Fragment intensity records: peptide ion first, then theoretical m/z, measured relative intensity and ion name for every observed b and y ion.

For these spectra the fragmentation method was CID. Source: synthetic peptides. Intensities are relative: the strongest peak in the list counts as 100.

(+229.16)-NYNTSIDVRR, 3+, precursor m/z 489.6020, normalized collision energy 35
- 166.114,1 <y2++>
- 175.119,25 <y1+>
- 215.648,100 <y3++>
- 273.161,6 <y4++>
- 329.703,6 <y5++>
- 331.220,3 <y2+>
- 344.213,9 <b1+>
- 373.219,10 <y6++>
- 423.743,4 <y7++>
- 430.288,11 <y3+>
- 507.276,12 <b2+>
- 545.315,17 <y4+>
- 562.296,4 <y9++>
- 621.319,20 <b3+>
- 646.843,58 <b9++>
- 658.399,8 <y5+>
- 722.367,11 <b4+>
- 745.432,3 <y6+>
- 809.399,13 <b5+>
- 922.483,2 <b6+>
- 1037.510,50 <b7+>
- 1136.578,2 <b8+>

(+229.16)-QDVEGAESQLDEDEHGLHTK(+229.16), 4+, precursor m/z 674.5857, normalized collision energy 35
- 262.167,1 <y5+++>
- 358.229,2 <b1+>
- 376.276,30 <y1+>
- 389.210,2 <y8+++>
- 392.748,5 <y5++>
- 432.224,5 <y9+++>
- 461.277,6 <y6++>
- 470.567,7 <y10+++>
- 473.256,24 <b2+>
- 477.323,8 <y2+>
- 508.261,11 <y11+++>
- 525.798,8 <y7++>
- 550.948,10 <y12+++>
- 572.324,25 <b3+>
- 579.958,24 <y13+++>
- 583.312,23 <y8++>
- 614.382,9 <y3+>
- 622.973,22 <y14+++>
- 646.652,25 <y15+++>
- 647.833,69 <y9++>
- 665.659,84 <y16+++>
- 701.367,23 <b4+>
- 705.347,100 <y10++>
- 708.673,6 <y17+++>
- 727.466,5 <y4+>
- 740.340,10 <b18+++>
- 741.696,9 <y18+++>
- 758.388,24 <b5+>
- 761.889,50 <y11++>
- 774.022,3 <b19+++>
- 780.038,9 <y19+++>
- 784.488,5 <y5+>
- 825.918,19 <y12++>
- 829.425,26 <b6+>
- 869.434,38 <y13++>
- 933.955,16 <y14++>
- 956.424,3 <b15++>
- 958.468,18 <b7+>
- 969.474,3 <y15++>
- 984.935,2 <b16++>
- 997.984,5 <y16++>
- 1041.477,4 <b17++>
- 1045.500,5 <b8+>
- 1050.589,1 <y7+>
- 1112.040,2 <y18++>
- 1173.558,5 <b9+>

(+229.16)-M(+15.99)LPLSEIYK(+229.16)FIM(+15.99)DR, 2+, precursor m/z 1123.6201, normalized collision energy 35
- 377.206,19 <b1+>
- 437.181,6 <y3+>
- 490.290,39 <b2+>
- 550.265,5 <y4+>
- 587.342,1 <b3+>
- 665.873,5 <y8++>
- 697.334,23 <y5+>
- 700.427,14 <b4+>
- 730.394,3 <y9++>
- 773.910,3 <y10++>
- 775.457,8 <b9++>
- 787.459,9 <b5+>
- 830.453,4 <y11++>
- 848.991,3 <b10++>
- 878.979,37 <y12++>
- 905.533,10 <b11++>
- 916.501,25 <b6+>
- 935.521,32 <y13++>
- 979.051,6 <b12++>
- 1029.585,39 <b7+>
- 1036.564,100 <b13++>
- 1054.592,15 <y6+>
- 1192.649,14 <b8+>
- 1217.655,19 <y7+>
- 1330.739,20 <y8+>
- 1459.782,8 <y9+>
- 1546.814,20 <y10+>
- 1549.906,27 <b9+>
- 1696.975,14 <b10+>
- 1756.951,76 <y12+>
- 1810.059,8 <b11+>
- 1870.035,23 <y13+>
- 1957.094,4 <b12+>

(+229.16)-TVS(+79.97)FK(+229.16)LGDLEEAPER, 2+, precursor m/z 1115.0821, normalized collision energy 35
- 401.214,8 <y3+>
- 430.286,9 <b2+>
- 472.251,30 <y4+>
- 479.727,2 <y8++>
- 508.238,2 <y9++>
- 564.780,3 <y10++>
- 597.285,5 <b3+>
- 601.294,19 <y5+>
- 636.362,3 <b7++>
- 693.875,10 <b8++>
- 730.337,11 <y6+>
- 743.409,9 <y11++>
- 744.353,8 <b4+>
- 750.417,12 <b9++>
- 814.939,16 <b10++>
- 816.943,18 <y12++>
- 843.421,100 <y7+>
- 879.460,11 <b11++>
- 900.443,22 <y13++>
- 914.979,15 <b12++>
- 949.977,21 <y14++>
- 958.448,26 <y8+>
- 963.505,22 <b13++>
- 1015.469,43 <y9+>
- 1028.026,35 <b14++>
- 1101.611,11 <b5+>
- 1128.553,22 <y10+>
- 1214.695,18 <b6+>
- 1271.717,9 <b7+>
- 1386.743,44 <b8+>
- 1485.811,12 <y11+>
- 1499.828,2 <b9+>
- 1628.870,5 <b10+>
- 1632.879,16 <y12+>
- 1757.913,8 <b11+>
- 1799.878,5 <y13+>
- 1828.950,7 <b12+>
- 1898.946,2 <y14+>
- 1926.003,1 <b13+>

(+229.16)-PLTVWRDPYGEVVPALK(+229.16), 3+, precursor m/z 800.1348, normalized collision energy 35
- 329.228,12 <y4++>
- 376.276,18 <y1+>
- 440.307,4 <b2+>
- 489.360,14 <y2+>
- 491.805,4 <b6++>
- 541.355,7 <b3+>
- 549.319,55 <b7++>
- 560.397,4 <y3+>
- 597.845,5 <b8++>
- 602.861,3 <y9++>
- 640.423,9 <b4+>
- 657.450,100 <y4+>
- 679.377,6 <b9++>
- 707.888,14 <b10++>
- 708.900,5 <y11++>
- 756.518,30 <y5+>
- 772.409,47 <b11++>
- 786.951,6 <y12++>
- 821.943,38 <b12++>
- 826.502,3 <b5+>
- 855.586,10 <y6+>
- 871.477,63 <b13++>
- 879.991,9 <y13++>
- 920.004,3 <b14++>
- 929.525,8 <y14++>
- 955.522,6 <b15++>
- 980.049,6 <y15++>
- 982.604,2 <b6+>
- 984.629,4 <y7+>
- 1012.064,9 <b16++>
- 1036.591,4 <y16++>
- 1041.651,4 <y8+>
- 1097.630,4 <b7+>
- 1194.683,1 <b8+>
- 1301.767,15 <y10+>
- 1416.794,1 <y11+>
- 1543.811,2 <b11+>
- 1642.879,2 <b12+>
- 1741.948,6 <b13+>

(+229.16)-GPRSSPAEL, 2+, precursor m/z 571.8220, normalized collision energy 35
- 287.192,3 <b1+>
- 314.192,1 <b4++>
- 357.708,9 <b5++>
- 380.203,1 <y7++>
- 406.235,1 <b6++>
- 429.234,7 <y4+>
- 441.753,14 <b7++>
- 506.275,100 <b8++>
- 516.266,7 <y5+>
- 540.346,4 <b3+>
- 627.378,1 <b4+>
- 714.410,4 <b5+>
- 856.452,4 <y8+>
- 882.500,7 <b7+>
- 1011.542,4 <b8+>

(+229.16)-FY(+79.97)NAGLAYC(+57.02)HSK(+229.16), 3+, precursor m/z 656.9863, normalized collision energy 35
- 300.687,24 <y3++>
- 376.276,54 <y1+>
- 377.239,13 <b1+>
- 380.702,27 <y4++>
- 462.234,37 <y5++>
- 463.308,100 <y2+>
- 497.753,37 <y6++>
- 554.295,11 <y7++>
- 582.805,22 <y8++>
- 600.367,87 <y3+>
- 618.324,31 <y9++>
- 620.268,12 <b2+>
- 675.345,3 <y10++>
- 734.311,11 <b3+>
- 753.826,11 <b10++>
- 760.397,38 <y4+>
- 796.860,17 <y11++>
- 797.342,18 <b11++>
- 805.348,16 <b4+>
- 862.370,60 <b5+>
- 923.461,20 <y5+>
- 975.454,35 <b6+>
- 994.498,9 <y6+>
- 1046.491,56 <b7+>
- 1164.603,1 <y8+>
- 1209.554,21 <b8+>
- 1369.585,8 <b9+>

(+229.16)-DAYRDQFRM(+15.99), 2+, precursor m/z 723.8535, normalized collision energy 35
- 345.197,14 <b1+>
- 416.234,1 <b2+>
- 425.716,2 <b5++>
- 469.223,3 <y3+>
- 489.746,1 <b6++>
- 516.240,2 <y7++>
- 551.759,66 <y8++>
- 563.280,2 <b7++>
- 579.298,9 <b3+>
- 597.281,30 <y4+>
- 641.331,100 <b8++>
- 712.308,4 <y5+>
- 735.399,6 <b4+>
- 850.426,62 <b5+>
- 978.484,2 <b6+>
- 1102.510,7 <y8+>
- 1125.553,2 <b7+>

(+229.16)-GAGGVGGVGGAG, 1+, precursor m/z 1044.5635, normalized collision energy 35
- 358.229,7 <b2+>
- 415.250,12 <b3+>
- 472.272,31 <b4+>
- 474.231,2 <y7+>
- 571.340,46 <b5+>
- 573.299,1 <y8+>
- 628.362,32 <b6+>
- 685.383,77 <b7+>
- 687.342,4 <y10+>
- 758.379,4 <y11+>
- 784.451,100 <b8+>
- 841.473,47 <b9+>
- 898.494,54 <b10+>
- 969.531,75 <b11+>